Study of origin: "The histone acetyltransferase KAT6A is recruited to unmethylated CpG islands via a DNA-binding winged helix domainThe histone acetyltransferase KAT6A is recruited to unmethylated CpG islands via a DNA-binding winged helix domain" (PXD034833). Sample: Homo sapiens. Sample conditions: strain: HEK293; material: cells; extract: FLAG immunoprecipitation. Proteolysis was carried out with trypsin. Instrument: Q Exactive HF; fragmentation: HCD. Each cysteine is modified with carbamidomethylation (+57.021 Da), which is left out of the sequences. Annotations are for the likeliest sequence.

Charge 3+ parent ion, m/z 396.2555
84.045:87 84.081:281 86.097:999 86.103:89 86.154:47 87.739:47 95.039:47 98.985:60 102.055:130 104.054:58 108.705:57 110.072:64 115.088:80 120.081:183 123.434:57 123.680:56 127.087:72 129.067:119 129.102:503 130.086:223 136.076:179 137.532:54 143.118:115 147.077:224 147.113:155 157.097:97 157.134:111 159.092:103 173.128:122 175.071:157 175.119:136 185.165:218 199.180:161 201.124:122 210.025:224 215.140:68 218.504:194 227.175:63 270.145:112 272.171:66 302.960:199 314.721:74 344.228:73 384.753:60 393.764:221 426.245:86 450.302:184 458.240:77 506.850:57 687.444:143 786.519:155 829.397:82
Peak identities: 84.081 imm. K-NH3; 86.097 imm. L/I; 129.102 y1-H2O; 130.086 y1-NH3; 147.077 a2; 147.113 y1; 175.071 b2; 270.145 b3-H2O; 344.228 y6++; 393.764 y7++; 450.302 y8++; 506.850 y9++; 687.444 y6; 786.519 y7
Leading candidate: SSLLVGNLKKK (confidence 99%)
Modified residues: none; Calculated monoisotopic mass: 1185.7445 Da; Precursor error: +0.1 ppm; Intensity explained: 47%; Bonds covered: 5 of 10; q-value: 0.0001; Organism: Homo sapiens; Observed mass: 1185.745 Da